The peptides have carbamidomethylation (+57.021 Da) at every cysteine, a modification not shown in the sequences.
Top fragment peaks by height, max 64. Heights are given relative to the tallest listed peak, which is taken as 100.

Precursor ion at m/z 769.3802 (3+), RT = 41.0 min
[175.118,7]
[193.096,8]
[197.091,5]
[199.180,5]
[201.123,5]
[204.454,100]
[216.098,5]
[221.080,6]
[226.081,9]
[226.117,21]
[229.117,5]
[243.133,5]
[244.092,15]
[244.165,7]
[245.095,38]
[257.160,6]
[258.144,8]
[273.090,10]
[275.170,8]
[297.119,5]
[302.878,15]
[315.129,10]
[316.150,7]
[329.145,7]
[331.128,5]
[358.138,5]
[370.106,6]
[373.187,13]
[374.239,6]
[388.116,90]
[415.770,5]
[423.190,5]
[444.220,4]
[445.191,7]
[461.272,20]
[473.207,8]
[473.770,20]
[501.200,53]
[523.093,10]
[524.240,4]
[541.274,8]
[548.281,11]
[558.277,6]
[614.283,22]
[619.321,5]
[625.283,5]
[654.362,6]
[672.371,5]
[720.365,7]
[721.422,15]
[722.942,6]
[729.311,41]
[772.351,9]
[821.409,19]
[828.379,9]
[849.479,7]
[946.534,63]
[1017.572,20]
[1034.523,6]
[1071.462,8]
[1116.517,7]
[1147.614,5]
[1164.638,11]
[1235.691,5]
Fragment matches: y2 +QK = 275.17; y3 +V = 374.24; y4 +S = 461.27; y6 +FL = 721.42; y7 +Q = 849.48; y8 +P = 946.53; y8++ = 473.77; y9 +A = 1017.57; y10 +F = 1164.64; b2 +[+26.0157]-DM = 273.09; b3 +D = 388.12; b4 +L = 501.20; b5 +I = 614.28; b6 +D = 729.31; b7 +V = 828.38; b9 +NE = 1071.46; y2-H2O = 257.16; y2-NH3 = 258.14; y10-NH3 = 1147.61; b3-H2O = 370.11; a2 = 245.10; a4 = 473.21; int(LS) = 201.12; int(NE-CO) = 216.10; int(NE-H2O) = 226.08; int(PQ) = 226.12; int(DL) = 229.12; int(NE) = 244.09; int(NEA-H2O) = 297.12; int(NEA) = 315.13; int(DVN) = 329.15; int(PQF) = 373.19; int(FAPQ) = 444.22; int(PQFLSV) = 672.37
Peptide matches:
1. [+26.0157]-DMDLIDVNEAFAPQFLSVQK, probability 0.90
Matched intensity: 65% | Cleavages seen: 15 of 19 | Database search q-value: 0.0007 | Species: Mus musculus | Neutral mass: 2305.119 Da

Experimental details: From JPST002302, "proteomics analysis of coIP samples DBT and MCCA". Material from Mus musculus was analysed. Experimental condition: treatment: anti-DBT antibody pull-down. Digestion enzyme: trypsin. Fragmentation was carried out by HCD, with Q Exactive as the instrument.